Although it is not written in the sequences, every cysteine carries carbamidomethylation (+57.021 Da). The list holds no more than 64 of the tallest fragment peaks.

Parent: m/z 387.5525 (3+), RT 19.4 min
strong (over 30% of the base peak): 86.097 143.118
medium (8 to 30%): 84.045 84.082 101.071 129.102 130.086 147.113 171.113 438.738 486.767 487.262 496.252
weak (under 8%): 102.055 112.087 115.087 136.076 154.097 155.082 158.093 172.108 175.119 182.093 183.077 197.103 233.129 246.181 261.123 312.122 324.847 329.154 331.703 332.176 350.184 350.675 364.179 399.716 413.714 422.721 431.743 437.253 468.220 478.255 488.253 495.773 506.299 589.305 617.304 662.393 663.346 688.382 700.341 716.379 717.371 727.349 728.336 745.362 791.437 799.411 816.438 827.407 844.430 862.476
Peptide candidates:
* GIQAERPYVK (prob. 0.99)
Molecular formula: C52H85N15O15; Calculated mass: 1159.6350 Da; Error: +0.6 ppm; Matched intensity: 70%; Bonds covered: 7 of 9; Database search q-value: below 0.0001; Neutral mass: 1159.636 Da; Residues the ladder does not order: G1-I2, P7-Y8
Peak assignments: a2 at 143.12, immonium L/I at 86.10, y1 at 147.11, y1-NH3 at 130.09, y8-NH3 2+ at 487.26, immonium K-NH3 at 84.08, y1-H2O at 129.10, y8-H2O 2+ at 486.77, b2 at 171.11, immonium Q at 101.07, immonium E-H2O at 84.05, y7 2+ at 431.74, y8 2+ at 495.77, y2 at 246.18, y6 at 791.44, int(PY-CO) at 233.13, immonium Y at 136.08, y4 at 506.30, y7 at 862.48, immonium R-NH3 at 112.09, immonium E at 102.06, int(PY) at 261.12, y5 at 662.39, y5 2+ at 331.70

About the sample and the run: This one is from Myxococcus xanthus DK 1622. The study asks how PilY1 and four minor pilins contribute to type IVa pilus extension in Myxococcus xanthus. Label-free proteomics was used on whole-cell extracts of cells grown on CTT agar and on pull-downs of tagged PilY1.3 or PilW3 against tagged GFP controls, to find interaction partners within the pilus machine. Proteins were proteolysed with trypsin. Run on Q Exactive.